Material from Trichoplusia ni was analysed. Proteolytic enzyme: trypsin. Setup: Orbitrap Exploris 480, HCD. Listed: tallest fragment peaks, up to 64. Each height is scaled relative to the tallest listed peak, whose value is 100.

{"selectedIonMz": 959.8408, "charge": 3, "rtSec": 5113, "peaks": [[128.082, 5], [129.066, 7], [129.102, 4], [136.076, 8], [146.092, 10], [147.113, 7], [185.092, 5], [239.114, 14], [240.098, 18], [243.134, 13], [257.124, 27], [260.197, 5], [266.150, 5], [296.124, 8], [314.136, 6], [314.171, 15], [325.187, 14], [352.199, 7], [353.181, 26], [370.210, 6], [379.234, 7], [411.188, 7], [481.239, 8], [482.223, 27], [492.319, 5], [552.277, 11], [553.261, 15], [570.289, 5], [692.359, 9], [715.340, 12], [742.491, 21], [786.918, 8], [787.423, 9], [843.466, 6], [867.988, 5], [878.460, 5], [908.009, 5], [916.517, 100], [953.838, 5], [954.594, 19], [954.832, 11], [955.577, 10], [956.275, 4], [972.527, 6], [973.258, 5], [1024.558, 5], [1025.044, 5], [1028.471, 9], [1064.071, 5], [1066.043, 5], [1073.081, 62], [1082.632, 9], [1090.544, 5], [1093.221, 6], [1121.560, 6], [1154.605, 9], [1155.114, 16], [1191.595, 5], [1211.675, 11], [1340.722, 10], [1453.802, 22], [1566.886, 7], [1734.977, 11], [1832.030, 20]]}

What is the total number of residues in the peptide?
25 residues.

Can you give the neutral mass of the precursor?
2876.501 Da, i.e. (m/z − 1.00728) × 3.

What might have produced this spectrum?
* QQIEAYPSEPPAILEEQPDQRVVIK (firm)

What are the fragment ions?
y1-H2O (129.102); Imm-Y (136.076); y1 (147.113); int(PS) (185.092); b2-H2O (239.114); b2-NH3 (240.098); int(IE) (243.134); b2 (257.124); y2 (260.197); int(PPA) (266.150); int(PSE-H2O) (296.124); int(PSE) (314.136); int(IEA) (314.171); b3-H2O (352.199); b3-NH3 (353.181); b3 (370.210); int(PPAI) (379.234); int(PSEP) (411.188); b4-H2O (481.239); b4-NH3 (482.223); int(PPAIL) (492.319); b5-H2O (552.277); b5-NH3 (553.261); b5 (570.289); b6-H2O (715.340); y6 (742.491); y15++ (867.988); y16-NH3++ (908.009); y16++ (916.517); prec-H2O+++ (953.838); y17-NH3++ (972.527); y18++ (1024.558); b9-H2O (1028.471); y19-H2O++ (1064.071); y19++ (1073.081); y9 (1082.632); y20++ (1154.605); y20++ M+1 (1155.114); y10 (1211.675); y11 (1340.722); y12 (1453.802); y13 (1566.886); y15 (1734.977); y16 (1832.030)

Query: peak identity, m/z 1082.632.
That's y9 at m/z 1082.632, in other words the last 9 residues (QPDQRVVIK), charge 1+.

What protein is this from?
SWI/SNF-related matrix-associated actin-dependent regulator of chromatin subfamily B member 1-A isoform X1 (LOC113503098, A0A7E5WKR5), residues 230 to 254.

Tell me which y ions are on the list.
y1, y2, y6, y9, y10, y11, y12, y13, y15, y16, y18, y19 and y20.

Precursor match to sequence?
With a calculated m/z of 959.8379, the error comes to +3.0 ppm.